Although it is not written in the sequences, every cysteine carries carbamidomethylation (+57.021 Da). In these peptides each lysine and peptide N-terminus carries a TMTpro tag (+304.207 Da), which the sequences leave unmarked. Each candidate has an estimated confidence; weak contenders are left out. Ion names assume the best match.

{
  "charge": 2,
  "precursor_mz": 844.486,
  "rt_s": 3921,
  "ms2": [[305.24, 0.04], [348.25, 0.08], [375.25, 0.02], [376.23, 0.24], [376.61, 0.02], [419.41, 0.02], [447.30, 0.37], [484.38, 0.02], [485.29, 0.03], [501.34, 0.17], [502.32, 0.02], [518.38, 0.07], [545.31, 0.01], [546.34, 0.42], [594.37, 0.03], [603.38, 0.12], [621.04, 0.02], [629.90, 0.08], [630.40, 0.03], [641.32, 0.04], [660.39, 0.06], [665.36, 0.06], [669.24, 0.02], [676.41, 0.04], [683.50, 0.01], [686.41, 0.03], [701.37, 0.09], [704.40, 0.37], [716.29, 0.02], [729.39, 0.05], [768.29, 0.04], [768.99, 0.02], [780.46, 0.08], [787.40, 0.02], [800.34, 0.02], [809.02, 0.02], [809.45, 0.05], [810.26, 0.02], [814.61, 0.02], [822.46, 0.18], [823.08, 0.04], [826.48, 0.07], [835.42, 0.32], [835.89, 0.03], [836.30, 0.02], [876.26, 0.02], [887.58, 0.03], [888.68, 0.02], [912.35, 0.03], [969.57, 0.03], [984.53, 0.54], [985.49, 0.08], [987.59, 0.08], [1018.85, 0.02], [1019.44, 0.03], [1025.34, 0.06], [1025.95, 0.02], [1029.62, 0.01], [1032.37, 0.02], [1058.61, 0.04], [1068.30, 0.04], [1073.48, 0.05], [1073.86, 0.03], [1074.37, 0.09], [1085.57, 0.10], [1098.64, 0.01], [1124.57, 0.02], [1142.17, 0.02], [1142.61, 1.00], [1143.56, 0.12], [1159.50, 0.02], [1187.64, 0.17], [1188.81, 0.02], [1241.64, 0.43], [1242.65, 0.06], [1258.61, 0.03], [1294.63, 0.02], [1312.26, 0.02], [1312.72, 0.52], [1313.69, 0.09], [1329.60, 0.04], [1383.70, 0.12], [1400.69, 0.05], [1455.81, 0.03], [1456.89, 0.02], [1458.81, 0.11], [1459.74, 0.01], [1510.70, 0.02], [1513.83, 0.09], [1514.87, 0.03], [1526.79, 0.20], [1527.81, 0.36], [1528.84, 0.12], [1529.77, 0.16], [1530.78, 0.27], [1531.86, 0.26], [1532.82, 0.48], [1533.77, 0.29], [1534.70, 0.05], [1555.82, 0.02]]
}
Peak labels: y5 (501.34); y6 +E (630.40); y7 +A (701.37); y9 +SV (887.58); y10 +P (984.53); y11 +T (1085.57); y12 +G (1142.61); y13 +V (1241.64); y14 +A (1312.72); b1 +A (376.23); b2 +A (447.30); b3 +V (546.34); b4 +G (603.38); b5 +T (704.40); b8 +PSV (987.59); b9 +A (1058.61); b10 +E (1187.64); b11 +A (1258.61); b12 +A (1329.60); b13 +A (1400.69); b14 +L (1513.83); y12-H2O (1124.57); y14-H2O (1294.63); b5-H2O (686.41); b8-H2O (969.57); b13-NH3 (1383.70); a1 (348.25); a2 (419.41); a3 (518.38); a5 (676.41); precursor-H2O²⁺ (835.42); y5 iso1 (502.32); y9 iso1 (888.68); y10 iso1 (985.49); y12 iso1 (1143.56); b10 iso1 (1188.81); y13 iso1 (1242.65); y14 iso1 (1313.69); b14 iso1 (1514.87)
Rank 1: AAVGTPSVAEAAALR, probability 0.99
Elemental formula: C67[13C]7H127N19[15N]2O23
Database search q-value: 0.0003
Organism: Streptomyces formicae
Measured neutral mass: 1686.957 Da
Order not shown by the fragments: S7-V8

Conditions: Taxonomy: Streptomyces formicae. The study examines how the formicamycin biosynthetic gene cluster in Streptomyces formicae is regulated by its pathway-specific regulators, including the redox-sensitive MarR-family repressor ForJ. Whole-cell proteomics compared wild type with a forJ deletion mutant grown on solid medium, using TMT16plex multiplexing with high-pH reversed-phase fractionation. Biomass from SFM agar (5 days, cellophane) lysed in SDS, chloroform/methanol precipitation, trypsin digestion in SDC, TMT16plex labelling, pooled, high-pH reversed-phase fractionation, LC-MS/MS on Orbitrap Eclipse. Sample details: material: whole-cell biomass; medium: SFM agar; time: 5 days growth. Digestion: trypsin. Fragmentation was carried out by CID, with Orbitrap Eclipse as the instrument. Expect fragment mass errors of up to 0.5 m/z.